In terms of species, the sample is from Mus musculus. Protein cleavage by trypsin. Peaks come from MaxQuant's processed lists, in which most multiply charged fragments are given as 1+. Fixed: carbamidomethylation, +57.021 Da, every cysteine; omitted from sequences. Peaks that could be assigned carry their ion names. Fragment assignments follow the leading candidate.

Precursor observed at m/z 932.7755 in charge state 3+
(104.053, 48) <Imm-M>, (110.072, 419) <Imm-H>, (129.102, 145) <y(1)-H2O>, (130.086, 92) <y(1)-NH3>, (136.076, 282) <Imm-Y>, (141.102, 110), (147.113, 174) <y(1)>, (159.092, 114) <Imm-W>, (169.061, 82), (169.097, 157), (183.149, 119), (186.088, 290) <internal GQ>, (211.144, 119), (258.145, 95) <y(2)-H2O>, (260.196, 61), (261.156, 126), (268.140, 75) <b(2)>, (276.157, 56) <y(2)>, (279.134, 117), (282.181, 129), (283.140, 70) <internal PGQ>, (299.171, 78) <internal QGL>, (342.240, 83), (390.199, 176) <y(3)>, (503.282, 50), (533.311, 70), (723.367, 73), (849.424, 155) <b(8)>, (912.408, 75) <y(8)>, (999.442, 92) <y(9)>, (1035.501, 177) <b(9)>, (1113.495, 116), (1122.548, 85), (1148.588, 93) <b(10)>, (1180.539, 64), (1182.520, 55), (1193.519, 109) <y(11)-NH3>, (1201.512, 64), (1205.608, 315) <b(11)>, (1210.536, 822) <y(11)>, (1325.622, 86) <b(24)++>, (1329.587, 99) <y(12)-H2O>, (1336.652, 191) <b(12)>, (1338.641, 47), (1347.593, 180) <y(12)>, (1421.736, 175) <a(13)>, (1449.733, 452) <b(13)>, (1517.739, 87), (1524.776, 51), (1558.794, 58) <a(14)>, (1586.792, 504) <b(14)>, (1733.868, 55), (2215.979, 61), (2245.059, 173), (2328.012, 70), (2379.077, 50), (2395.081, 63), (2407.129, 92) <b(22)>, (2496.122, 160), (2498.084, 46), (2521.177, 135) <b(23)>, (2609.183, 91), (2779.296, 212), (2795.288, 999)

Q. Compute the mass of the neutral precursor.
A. 2795.305 Da, obtained as 3 × (m/z − 1.00728).

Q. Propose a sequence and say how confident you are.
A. (-17.03)-QRPGQGLEWIGMIHPNSGSTNYNEK, confident

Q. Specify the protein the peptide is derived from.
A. Immunoglobulin heavy variable 1-64 (Ighv1-64, A0A075B5X3), residues 58 to 82; it is shared, with other genes numbering 8.